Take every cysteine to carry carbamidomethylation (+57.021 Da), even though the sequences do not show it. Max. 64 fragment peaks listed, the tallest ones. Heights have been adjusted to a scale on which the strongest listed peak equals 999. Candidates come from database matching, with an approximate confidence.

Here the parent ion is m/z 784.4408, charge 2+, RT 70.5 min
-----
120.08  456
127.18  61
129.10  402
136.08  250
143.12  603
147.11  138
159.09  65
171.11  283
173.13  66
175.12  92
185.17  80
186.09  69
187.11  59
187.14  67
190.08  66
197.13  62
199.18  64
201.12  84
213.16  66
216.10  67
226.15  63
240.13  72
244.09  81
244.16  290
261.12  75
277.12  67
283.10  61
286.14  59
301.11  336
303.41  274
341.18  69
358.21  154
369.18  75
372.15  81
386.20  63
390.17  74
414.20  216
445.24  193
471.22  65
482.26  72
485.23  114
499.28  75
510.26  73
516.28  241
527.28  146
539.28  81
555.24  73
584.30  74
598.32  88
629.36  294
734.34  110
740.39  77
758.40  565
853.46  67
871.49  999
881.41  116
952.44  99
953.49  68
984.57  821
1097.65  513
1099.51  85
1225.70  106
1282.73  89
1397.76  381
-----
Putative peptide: AVN(deam)GQLLLELASNPK
Probability correct: 0.99
Theoretical neutral mass: 1566.8617 Da | Share of listed intensity explained: 66% | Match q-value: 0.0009 | Source protein: D-inositol 3-phosphate glycosyltransferase (mshA, A0A2B4S1J8) | Protein positions: 25-39 | Organism: Stylophora pistillata | Precursor neutral mass: 1566.867 Da | Order taken from the database: A1-V2
Peak annotations: y1 147.11 | y2 244.16 | y3 358.21 | y4 445.24 | y5 516.28 | y6 629.36 | y7 758.40 | y8 871.49 | y9 984.57 | y10 1097.65 | y11 1225.70 | y12 1282.73 | y13 1397.76 | b2 171.11 | b3 286.14 | b5 471.22 | b6 584.30 | y1-H2O 129.10 | y2-H2O 226.15 | y3-NH3 341.18 | y7-H2O 740.39 | y8-H2O 853.46 | a2 143.12 | internal GQ 186.09 | internal N(deam)GQ 301.11 | internal LASN 386.20 | internal N(deam)GQL 414.20

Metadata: Digested with trypsin. Fragmentation technique: HCD.